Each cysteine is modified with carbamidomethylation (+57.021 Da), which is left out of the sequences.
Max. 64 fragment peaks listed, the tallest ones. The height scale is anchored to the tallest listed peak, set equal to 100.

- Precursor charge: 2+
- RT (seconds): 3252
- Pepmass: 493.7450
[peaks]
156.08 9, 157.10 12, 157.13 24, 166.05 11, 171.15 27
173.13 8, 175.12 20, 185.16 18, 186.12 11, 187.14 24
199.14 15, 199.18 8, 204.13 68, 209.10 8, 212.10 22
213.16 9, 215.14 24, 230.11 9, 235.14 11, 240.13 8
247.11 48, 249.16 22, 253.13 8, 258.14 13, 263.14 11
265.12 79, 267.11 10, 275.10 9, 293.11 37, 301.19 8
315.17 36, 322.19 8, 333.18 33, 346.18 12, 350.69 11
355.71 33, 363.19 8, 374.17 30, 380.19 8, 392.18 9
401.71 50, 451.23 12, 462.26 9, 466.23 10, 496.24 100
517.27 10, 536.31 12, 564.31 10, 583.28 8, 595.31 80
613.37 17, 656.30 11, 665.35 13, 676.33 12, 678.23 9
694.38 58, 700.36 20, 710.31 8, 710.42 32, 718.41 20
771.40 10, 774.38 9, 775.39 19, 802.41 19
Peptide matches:
  EYVVYEGK 0.99
PTMs: none; Elemental formula: C46H67N9O15; Calculated monoisotopic mass: 985.4757 Da; Error: -0.2 ppm; Intensity explained: 46%; Backbone bonds with an ion: 5 of 7; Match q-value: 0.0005; Source protein: M23ase beta-sheet core domain-containing protein (aq_1743, O67629); Residues: 68-75; Taxon: Aquifex aeolicus; Stretches of unproven order: E1-Y2, G7-K8
Peak identities: y2 = 204.13, y3 = 333.18, y4 = 496.24, y5 = 595.31, y6 = 694.38, b2 = 293.11, b3 = 392.18, y2-H2O = 186.12, y3-H2O = 315.17, b2-H2O = 275.10, b3-H2O = 374.17, a2 = 265.12, int. VV-CO = 171.15, int. VV = 199.14, int. YV-CO = 235.14, int. YV = 263.14

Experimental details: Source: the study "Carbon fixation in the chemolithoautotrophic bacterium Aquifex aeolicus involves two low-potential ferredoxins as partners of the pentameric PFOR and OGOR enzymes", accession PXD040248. The sample comes from Aquifex aeolicus. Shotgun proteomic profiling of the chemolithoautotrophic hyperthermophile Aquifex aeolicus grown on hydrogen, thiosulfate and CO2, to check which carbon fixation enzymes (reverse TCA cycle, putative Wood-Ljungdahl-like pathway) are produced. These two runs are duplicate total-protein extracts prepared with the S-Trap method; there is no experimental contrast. Sample conditions: strain: VF5; material: cells; medium: SME mineral medium with thiosulfate under H2/CO2; time: late exponential phase; extract: total protein extract (5% SDS), S-Trap digestion. Digest: trypsin. How were the spectra acquired? On Q Exactive, using HCD.